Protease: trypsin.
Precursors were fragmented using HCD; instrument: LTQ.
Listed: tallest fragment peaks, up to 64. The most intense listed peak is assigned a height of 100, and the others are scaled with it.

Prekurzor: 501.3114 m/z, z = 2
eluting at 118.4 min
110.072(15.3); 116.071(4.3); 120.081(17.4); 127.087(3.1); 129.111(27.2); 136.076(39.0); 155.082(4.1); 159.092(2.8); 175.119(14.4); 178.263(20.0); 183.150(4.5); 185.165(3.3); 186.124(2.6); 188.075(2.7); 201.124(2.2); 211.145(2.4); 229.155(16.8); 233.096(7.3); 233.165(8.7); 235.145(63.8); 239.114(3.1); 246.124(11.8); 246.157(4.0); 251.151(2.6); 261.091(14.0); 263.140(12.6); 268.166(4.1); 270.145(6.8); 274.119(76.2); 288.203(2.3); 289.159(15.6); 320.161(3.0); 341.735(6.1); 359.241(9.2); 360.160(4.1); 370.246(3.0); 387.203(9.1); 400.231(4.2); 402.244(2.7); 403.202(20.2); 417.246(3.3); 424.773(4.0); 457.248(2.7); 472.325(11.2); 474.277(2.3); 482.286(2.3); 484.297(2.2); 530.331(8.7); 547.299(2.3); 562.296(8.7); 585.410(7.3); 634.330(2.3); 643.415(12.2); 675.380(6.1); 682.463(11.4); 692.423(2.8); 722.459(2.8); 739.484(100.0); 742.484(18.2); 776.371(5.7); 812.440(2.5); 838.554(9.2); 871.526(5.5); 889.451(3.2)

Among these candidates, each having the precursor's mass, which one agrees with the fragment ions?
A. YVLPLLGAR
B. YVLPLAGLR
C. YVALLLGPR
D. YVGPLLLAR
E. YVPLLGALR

The answer is D. Totals of matched b and y ions: 6 for A, 6 for B, 5 for C, 12 for D and 7 for E.

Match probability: 0.99
Matched peaks: 127.09 internal-GP-CO; 136.08 immonium Y; 155.08 internal-GP; 175.12 y1+; 183.15 internal-PL-CO; 211.15 internal-PL; 235.15 a2+; 246.16 y2+; 263.14 b2+; 268.17 internal-GPL; 320.16 b3+; 341.74 y6++; 359.24 y3+; 370.25 y7++; 472.33 y4+; 585.41 y5+; 682.46 y6+; 722.46 y7-NH3+; 739.48 y7+; 838.55 y8+